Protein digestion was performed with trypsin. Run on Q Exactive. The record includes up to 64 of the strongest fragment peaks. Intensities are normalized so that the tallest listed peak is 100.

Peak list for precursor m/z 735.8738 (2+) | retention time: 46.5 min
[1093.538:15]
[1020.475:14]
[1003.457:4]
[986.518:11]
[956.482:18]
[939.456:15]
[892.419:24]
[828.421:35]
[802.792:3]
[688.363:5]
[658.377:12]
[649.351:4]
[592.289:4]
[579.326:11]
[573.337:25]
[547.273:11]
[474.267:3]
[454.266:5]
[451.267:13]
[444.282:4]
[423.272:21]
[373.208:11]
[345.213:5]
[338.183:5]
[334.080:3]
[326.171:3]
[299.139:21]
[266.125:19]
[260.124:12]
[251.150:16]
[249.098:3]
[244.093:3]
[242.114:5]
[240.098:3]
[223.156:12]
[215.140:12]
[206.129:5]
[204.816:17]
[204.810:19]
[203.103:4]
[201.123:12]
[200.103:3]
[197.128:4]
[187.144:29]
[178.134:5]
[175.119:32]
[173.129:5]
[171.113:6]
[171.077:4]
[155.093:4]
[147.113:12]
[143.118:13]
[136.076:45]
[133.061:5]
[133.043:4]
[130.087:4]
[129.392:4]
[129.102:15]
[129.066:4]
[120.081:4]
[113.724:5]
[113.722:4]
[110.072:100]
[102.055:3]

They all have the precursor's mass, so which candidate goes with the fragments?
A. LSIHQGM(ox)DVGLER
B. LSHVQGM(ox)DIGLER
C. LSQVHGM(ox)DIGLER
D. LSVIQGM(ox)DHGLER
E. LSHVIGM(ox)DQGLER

LSIHQGM(ox)DVGLER, listed as A.

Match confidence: firm, 99%
Fragment assignments: imm H (110.07); y_8-CH4SO+ (828.42); y_1+ (175.12); y_5+ (573.34); y_8+ (892.42); a_4+ (423.27); y_9-CH4SO+ (956.48); y_10-CH4SO+ (1093.54); y_9+ (1020.48); b_4+ (451.27); b_2+ (201.12); b_5+ (579.33); y_6+ (688.36); a_2+ (173.13); int SIH (338.18); y_9-NH3+ (1003.46); imm E (102.06); y_4+ (474.27)